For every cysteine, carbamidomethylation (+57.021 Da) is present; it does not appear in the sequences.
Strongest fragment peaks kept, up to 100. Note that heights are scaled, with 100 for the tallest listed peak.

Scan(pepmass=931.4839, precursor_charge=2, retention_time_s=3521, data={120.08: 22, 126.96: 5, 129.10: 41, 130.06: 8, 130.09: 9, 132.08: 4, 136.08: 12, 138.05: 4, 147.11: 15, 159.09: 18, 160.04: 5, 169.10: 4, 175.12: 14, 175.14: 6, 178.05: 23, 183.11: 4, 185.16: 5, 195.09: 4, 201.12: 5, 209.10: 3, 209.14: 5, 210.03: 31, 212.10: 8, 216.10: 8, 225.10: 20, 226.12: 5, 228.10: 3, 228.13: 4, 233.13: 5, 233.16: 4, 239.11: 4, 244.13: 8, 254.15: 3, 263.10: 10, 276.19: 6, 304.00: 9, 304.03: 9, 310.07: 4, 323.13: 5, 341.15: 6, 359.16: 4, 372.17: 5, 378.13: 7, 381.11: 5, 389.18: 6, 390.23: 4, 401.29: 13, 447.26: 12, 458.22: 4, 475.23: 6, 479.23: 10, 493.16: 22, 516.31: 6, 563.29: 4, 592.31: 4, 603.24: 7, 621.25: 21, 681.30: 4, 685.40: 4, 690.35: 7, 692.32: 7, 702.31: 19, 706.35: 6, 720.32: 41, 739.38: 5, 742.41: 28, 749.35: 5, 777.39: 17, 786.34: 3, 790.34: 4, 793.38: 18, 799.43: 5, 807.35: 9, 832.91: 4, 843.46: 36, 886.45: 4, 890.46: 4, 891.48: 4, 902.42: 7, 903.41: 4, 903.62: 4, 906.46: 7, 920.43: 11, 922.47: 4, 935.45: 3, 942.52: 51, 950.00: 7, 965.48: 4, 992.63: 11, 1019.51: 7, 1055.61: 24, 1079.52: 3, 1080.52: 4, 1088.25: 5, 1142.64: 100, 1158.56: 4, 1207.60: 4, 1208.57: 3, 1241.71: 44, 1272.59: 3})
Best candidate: FDDDKVSIVTPEDILR
Probability: 0.99
Could also be: n/a
Mods: none | Elemental formula: C82H132N20O29 | Calculated mass: 1860.9469 Da | Precursor mass error: +3.4 ppm | Intensity explained: 51% | From protein: Ubiquitin carboxyl-terminal hydrolase 14 (USP14, P54578) | Protein positions: 450-465 | Measured neutral mass: 1860.953 Da | Stretches of unproven order: F1-D2, P11-E12
Identified fragments:
120.08	Imm-F
175.12	y1
183.11	int. SI-H2O
201.12	int. SI
244.13	int. DK
263.10	b2
359.16	int. DDK
378.13	b3
401.29	y3
458.22	int. DDKV
493.16	b4
516.31	y4
603.24	b5-H2O
621.25	b5
685.40	y12++
692.32	a6
702.31	b6-H2O
720.32	b6
742.41	y6
807.35	b7
843.46	y7
902.42	b8-H2O
903.41	b8-NH3
920.43	b8
942.52	y8
1019.51	b9
1055.61	y9
1142.64	y10
1241.71	y11

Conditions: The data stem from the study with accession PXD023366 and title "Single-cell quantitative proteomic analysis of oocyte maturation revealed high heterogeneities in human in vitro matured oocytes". Material from Homo sapiens was analysed. The sample: material: oocyte (single cell); time: germinal vesicle stage; treatment: none (immature). The peptides result from digestion with trypsin. Mass spectrometer Q Exactive HF, fragmentation HCD.